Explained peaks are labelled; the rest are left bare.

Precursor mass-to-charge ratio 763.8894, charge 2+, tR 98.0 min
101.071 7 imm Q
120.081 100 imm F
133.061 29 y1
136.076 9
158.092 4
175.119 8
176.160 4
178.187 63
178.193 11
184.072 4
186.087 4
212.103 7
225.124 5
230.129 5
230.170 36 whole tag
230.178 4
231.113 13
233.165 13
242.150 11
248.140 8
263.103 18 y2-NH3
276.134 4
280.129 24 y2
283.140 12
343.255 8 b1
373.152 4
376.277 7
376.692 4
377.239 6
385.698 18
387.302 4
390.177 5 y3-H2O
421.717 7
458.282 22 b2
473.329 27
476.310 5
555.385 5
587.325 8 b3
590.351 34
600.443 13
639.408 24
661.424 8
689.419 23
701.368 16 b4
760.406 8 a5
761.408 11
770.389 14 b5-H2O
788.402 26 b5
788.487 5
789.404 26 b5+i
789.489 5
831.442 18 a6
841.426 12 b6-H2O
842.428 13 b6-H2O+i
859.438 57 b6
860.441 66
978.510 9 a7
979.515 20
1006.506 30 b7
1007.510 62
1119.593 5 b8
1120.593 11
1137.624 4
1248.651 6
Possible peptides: {"(tmt)-LDENSAFLQFN": 0.99}
Modifications: a TMT 6/10/11-plex tag on the N-terminus
Precursor mass error: +1.8 ppm
Intensity explained: 46%
Backbone bonds with an ion: 10 of 10
Precursor neutral mass: 1525.764 Da
Cleavage: one end was not made by the enzyme
Stretches of unproven order: none

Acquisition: The biological material was derived from Homo sapiens. Enzymatic digestion was performed using trypsin. These are HCD spectra acquired on Q Exactive.